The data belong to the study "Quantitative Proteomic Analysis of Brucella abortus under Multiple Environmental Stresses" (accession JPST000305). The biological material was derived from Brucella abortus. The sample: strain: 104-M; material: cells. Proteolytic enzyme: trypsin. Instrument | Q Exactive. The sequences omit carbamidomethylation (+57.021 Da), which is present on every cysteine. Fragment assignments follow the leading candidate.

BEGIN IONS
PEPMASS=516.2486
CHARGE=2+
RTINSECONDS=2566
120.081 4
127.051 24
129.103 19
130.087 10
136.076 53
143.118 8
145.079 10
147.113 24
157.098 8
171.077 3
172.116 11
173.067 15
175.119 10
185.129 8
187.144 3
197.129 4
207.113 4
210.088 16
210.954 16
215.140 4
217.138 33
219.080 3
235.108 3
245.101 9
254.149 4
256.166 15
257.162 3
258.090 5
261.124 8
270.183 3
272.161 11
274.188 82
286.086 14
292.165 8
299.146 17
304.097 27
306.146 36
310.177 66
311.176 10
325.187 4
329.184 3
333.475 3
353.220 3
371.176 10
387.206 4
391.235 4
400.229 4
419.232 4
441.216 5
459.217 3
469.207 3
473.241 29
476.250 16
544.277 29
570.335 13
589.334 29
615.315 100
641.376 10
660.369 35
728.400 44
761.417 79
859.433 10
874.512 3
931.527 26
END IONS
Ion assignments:
147.113	y1 +K
310.177	y2 +Y
473.241	y3 +Y
544.277	y4 +A
615.315	y5 +A
728.400	y6 +I
859.433	y7 +M
304.097	b3 +GDM
129.103	y1-18
130.087	y1-17
292.165	y2-18
286.086	b3-18
256.166	int. IAA
306.146	int. AAY
387.206	int. MIAA
419.232	int. IAAY
469.207	int. AAYY
136.076	Imm-Y
Assignment: GDMIAAYYK, confident, 99%
PTMs: none | Formula: C47H70N10O14S | Mass error: +3.2 ppm | Share of listed intensity explained: 46% | Backbone bonds with an ion: 7 of 8 | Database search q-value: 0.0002 | Source protein: Proline iminopeptidase (pip, Q57F44) | Protein's organism: Brucella abortus | Order not fixed by the main ion series: G1-D2
Probably co-isolated: VGITAISDVR/2 at m/z 515.80, with b2 157.098, y1 175.119, b3 270.183, y2 274.188, y4 476.250, y5 589.334, y6 660.369, y7 761.417, y9 931.527